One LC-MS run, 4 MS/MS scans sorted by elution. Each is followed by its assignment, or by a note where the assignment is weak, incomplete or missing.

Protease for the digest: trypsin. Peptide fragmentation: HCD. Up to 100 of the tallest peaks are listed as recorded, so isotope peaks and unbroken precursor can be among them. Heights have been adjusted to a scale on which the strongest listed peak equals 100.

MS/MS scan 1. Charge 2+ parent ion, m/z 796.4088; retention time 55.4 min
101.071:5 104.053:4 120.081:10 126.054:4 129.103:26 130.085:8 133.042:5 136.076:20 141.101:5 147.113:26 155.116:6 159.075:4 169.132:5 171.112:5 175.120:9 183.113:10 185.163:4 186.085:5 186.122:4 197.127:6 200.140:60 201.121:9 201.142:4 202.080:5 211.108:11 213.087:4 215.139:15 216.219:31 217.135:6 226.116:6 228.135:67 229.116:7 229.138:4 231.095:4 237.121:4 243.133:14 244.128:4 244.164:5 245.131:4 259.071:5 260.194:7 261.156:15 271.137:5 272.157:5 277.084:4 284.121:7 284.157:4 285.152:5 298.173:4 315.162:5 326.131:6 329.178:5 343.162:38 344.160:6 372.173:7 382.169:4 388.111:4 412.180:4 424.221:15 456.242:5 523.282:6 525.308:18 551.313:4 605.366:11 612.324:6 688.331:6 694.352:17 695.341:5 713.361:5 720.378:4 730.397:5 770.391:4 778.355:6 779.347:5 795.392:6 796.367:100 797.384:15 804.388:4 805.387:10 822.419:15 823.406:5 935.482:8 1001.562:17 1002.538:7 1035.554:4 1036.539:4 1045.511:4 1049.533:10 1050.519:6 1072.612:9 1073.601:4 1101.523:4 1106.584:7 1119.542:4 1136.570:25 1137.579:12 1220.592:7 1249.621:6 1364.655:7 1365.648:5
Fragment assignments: 101.071 = imm Q; 104.053 = imm M; 129.103 = y1-H2O; 130.085 = y1-NH3; 147.113 = y1; 215.139 = a2; 243.133 = b2; 260.194 = y2; 372.173 = b3; 730.397 = y6; 1001.562 = y9; 1072.612 = y10
First choice: LEEM[Oxidation]AGTIQNDILK selected as M+1
Conf.: 0.85

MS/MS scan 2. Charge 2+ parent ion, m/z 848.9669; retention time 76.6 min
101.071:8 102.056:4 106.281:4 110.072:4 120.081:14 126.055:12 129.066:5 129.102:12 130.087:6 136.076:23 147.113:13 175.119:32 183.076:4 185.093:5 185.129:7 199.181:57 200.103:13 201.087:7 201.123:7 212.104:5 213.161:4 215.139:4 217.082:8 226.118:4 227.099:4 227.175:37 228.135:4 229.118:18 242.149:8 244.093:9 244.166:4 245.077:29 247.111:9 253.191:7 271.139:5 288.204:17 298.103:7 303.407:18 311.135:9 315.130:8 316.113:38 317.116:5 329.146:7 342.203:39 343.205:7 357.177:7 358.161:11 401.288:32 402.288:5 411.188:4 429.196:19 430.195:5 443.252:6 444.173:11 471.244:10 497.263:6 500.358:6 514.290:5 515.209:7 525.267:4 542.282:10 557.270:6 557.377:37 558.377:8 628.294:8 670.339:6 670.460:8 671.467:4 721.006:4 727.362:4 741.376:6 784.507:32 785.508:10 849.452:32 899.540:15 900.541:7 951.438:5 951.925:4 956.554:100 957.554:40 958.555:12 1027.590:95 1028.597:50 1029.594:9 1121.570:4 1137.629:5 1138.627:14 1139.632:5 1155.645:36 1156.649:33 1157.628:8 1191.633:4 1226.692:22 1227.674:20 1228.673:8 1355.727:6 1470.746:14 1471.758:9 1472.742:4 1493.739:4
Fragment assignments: 101.071 = imm Q; 129.066 = int AG; 175.119 = y1; 183.076 = int GE[Methyl]-H2O; 199.181 = a2; 201.087 = int GE[Methyl]; 201.123 = int LD-CO; 227.175 = b2; 229.118 = int LD; 244.093 = int DQ; 271.139 = int NVG; 288.204 = y2; 311.135 = int QGE[Methyl]-H2O; 329.146 = int QGE[Methyl]; 342.203 = b3; 343.205 = b3 13C; 357.177 = int LDQ; 401.288 = y3; 402.288 = y3 13C; 444.173 = int DQGE[Methyl]; 514.290 = y10^2+; 670.339 = b6; 670.460 = y6; 671.467 = y6 13C; 727.362 = y14-NH3^2+; 741.376 = b7; 784.507 = y7; 785.508 = y7 13C; 899.540 = y8; 900.541 = y8 13C; 956.554 = y9; 957.554 = y9 13C; 958.555 = y9 13C2; 1027.590 = y10; 1028.597 = y10 13C; 1029.594 = y10 13C2; 1227.674 = y12; 1228.673 = y12 13C; 1355.727 = y13; 1470.746 = y14; 1471.758 = y14 13C
First choice: LLDQGE[Methyl]AGDNVGLLLR
Conf.: 0.70

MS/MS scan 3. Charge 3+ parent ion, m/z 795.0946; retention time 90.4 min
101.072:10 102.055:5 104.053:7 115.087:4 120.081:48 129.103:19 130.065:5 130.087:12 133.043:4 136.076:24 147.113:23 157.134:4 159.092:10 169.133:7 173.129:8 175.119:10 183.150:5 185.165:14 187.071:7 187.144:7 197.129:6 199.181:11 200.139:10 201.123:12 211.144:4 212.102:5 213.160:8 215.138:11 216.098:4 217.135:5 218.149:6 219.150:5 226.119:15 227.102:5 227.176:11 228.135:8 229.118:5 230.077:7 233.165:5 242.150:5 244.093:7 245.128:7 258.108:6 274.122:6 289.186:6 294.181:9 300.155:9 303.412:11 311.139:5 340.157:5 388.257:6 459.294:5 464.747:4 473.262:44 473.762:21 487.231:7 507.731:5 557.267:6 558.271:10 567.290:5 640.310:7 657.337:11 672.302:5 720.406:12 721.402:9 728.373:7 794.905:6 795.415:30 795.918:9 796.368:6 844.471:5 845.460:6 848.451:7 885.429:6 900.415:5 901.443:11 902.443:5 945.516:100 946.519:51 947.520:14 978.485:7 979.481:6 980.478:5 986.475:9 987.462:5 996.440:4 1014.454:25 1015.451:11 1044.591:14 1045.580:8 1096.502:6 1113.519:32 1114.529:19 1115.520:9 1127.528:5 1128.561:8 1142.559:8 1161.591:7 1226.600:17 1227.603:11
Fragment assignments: 101.072 = imm Q; 102.055 = imm E; 120.081 = imm F; 129.103 = y1-H2O; 130.087 = y1-NH3; 147.113 = y1; 169.133 = int VP-CO; 185.165 = int VL-CO; 187.071 = int GE; 197.129 = int VP; 199.181 = int LI-CO; 200.139 = y2-H2O; 201.123 = y2-NH3; 213.160 = int VL; 218.149 = y2; 219.150 = a2; 226.119 = int PQ; 227.176 = int LI; 242.150 = int LQ; 244.093 = int EGG; 258.108 = int QE; 289.186 = y3; 300.155 = int GEL; 388.257 = y4; 459.294 = y5; 464.747 = y9-NH3^2+; 473.262 = y9^2+; 473.762 = y9^2+ 13C; 487.231 = int PQNF; 558.271 = int PQNFA; 657.337 = int PQNFAV; 720.406 = y7; 848.451 = y8; 900.415 = b8; 945.516 = y9; 946.519 = y9 13C; 947.520 = y9 13C2; 996.440 = b10-H2O; 1014.454 = b10; 1015.451 = b10 13C; 1044.591 = y10; 1096.502 = b11-NH3; 1113.519 = b11; 1114.529 = b11 13C; 1226.600 = b12; 1227.603 = b12 13C
First choice: VFD[Dehydrated]GELQEGGVLIVPQNFAVAAK
Conf.: 0.45
Other candidates: VFDGE[Dehydrated]LQEGGVLIVPQNFAVAAK (prob. 0.20); VFDGELQE[Dehydrated]GGVLIVPQNFAVAAK (prob. 0.20)
The doubt is over which residue is modified.

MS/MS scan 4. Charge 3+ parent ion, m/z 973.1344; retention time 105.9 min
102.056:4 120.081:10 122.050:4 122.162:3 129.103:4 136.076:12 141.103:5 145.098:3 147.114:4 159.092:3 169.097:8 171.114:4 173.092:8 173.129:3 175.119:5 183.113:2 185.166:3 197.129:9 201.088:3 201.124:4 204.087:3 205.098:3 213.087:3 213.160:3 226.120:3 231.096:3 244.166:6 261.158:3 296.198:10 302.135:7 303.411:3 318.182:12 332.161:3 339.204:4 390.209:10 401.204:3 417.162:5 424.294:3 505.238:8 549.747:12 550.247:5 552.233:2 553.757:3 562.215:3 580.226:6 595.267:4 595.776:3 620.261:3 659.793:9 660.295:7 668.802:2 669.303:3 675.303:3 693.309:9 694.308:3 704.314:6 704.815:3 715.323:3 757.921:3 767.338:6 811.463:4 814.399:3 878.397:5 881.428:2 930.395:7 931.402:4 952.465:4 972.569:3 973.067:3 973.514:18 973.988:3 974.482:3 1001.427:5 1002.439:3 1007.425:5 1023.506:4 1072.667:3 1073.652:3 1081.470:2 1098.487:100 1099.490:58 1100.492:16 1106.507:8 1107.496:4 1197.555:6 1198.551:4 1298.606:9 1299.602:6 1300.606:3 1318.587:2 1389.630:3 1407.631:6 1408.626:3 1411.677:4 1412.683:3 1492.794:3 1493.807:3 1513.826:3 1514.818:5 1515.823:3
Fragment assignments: 102.056 = imm E; 120.081 = imm F; 136.076 = imm Y; 141.103 = int PA-CO; 145.098 = a2; 169.097 = int PA; 171.114 = int LG; 173.092 = b2; 173.129 = int VT-CO; 175.119 = y1; 183.113 = int VT-H2O; 185.166 = int VI-CO; 197.129 = int VP; 201.088 = int AE; 201.124 = int VT; 213.087 = int TE-H2O; 213.160 = int VI; 231.096 = int TE; 302.135 = b3; 332.161 = int PAY; 390.209 = y3; 401.204 = int VTEA; 417.162 = b4; 505.238 = y4; 549.747 = y9^2+; 550.247 = y9^2+ 13C; 552.233 = a5; 562.215 = b5-H2O; 580.226 = b5; 620.261 = y5; 675.303 = b6-H2O; 693.309 = b6; 694.308 = b6 13C; 767.338 = y6; 878.397 = b8; 930.395 = y7; 931.402 = y7 13C; 1001.427 = y8; 1007.425 = b9; 1081.470 = y9-NH3; 1098.487 = y9; 1099.490 = y9 13C; 1100.492 = y9 13C2; 1106.507 = b10; 1197.555 = y10; 1198.551 = y10 13C; 1298.606 = y11; 1299.602 = y11 13C; 1300.606 = y11 13C2; 1318.587 = b12-H2O; 1389.630 = b13-H2O; 1407.631 = b13; 1408.626 = b13 13C; 1411.677 = y12; 1412.683 = y12 13C
First choice: TAEDYLGQEVTEAVITVPAYFS[Formyl]DSQR
Conf.: 0.90